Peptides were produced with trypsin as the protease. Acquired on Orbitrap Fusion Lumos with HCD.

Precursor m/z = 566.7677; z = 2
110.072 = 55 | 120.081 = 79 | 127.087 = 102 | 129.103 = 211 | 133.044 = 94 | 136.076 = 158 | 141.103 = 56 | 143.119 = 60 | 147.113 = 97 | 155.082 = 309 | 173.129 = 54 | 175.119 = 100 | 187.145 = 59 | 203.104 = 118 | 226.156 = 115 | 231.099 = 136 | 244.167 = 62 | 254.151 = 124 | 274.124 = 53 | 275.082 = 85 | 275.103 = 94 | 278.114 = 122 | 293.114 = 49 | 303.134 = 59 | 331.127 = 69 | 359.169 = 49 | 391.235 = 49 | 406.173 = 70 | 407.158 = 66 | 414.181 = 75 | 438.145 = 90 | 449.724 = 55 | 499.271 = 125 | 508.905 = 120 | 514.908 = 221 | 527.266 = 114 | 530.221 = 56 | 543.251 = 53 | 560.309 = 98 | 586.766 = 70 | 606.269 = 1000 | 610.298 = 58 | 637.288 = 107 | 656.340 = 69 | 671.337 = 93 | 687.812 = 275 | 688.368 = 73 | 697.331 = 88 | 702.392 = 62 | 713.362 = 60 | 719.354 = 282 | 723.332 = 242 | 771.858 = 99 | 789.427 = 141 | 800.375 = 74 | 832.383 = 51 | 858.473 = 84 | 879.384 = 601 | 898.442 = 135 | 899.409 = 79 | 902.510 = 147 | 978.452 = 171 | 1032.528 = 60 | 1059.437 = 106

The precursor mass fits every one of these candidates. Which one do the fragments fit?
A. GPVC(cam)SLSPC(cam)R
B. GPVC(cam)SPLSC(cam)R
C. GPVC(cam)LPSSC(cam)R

Candidate C, GPVC(cam)LPSSC(cam)R.

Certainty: near certain, 99%
Matched peaks:
- 175.119: y1+
- 606.269: y5+
- 719.354: y6+
- 879.384: y7+
- 978.452: y8+
- 155.082: b2+
- 254.151: b3+
- 414.181: b4+
- 527.266: b5+
- 127.087: a2+
- 226.156: a3+
- 499.271: a5+
- 133.044: immonium C(cam)